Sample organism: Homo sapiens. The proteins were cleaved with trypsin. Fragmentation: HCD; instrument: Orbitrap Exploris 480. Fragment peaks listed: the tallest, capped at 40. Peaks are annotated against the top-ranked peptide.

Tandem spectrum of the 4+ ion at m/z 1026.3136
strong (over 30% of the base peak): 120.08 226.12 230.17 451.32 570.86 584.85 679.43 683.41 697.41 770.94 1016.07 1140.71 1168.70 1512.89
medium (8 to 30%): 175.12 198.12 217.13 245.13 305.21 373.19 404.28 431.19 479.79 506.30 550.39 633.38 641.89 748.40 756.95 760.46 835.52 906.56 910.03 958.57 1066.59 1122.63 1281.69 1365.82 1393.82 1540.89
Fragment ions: 451.32 y(1) | 550.39 y(2) | 679.43 y(3) | 835.52 y(5) | 906.56 y(6) | 1122.63 y(8) | 910.03 y(11) 2+ | 1016.07 y(13) 2+ | 1066.59 y(14) 2+ | 1281.69 y(18) 2+ | 404.28 b(1) | 760.46 b(4) | 958.57 b(6) | 479.79 b(6) 2+ | 1168.70 b(8) | 584.85 b(8) 2+ | 633.38 b(9) 2+ | 1393.82 b(10) | 697.41 b(10) 2+ | 1540.89 b(11) | 770.94 b(11) 2+ | 1140.71 a(8) | 1365.82 a(10) | 1512.89 a(11) | 198.12 int. PQ-CO | 217.13 int. FP-CO | 226.12 int. PQ | 245.13 int. FP | 373.19 int. PQF | 431.19 int. PFAD | 506.30 int. PTPLP | 120.08 imm(F) | 305.21 tag ion
Leading candidate: (+304.21)-VRAEPTPLPQFPFADTPDTYK(+304.21)SEAGVEVK(+304.21)
Conf.: 99%
Modified residues: a TMTpro tag on the N-terminus, a TMTpro tag on K21 and a TMTpro tag on K29
Chemical formula: C169[13C]21H296N38[15N]6O55
Monoisotopic mass: 4101.2244 Da
Bonds covered: 16 of 28
Measured neutral mass: 4101.225 Da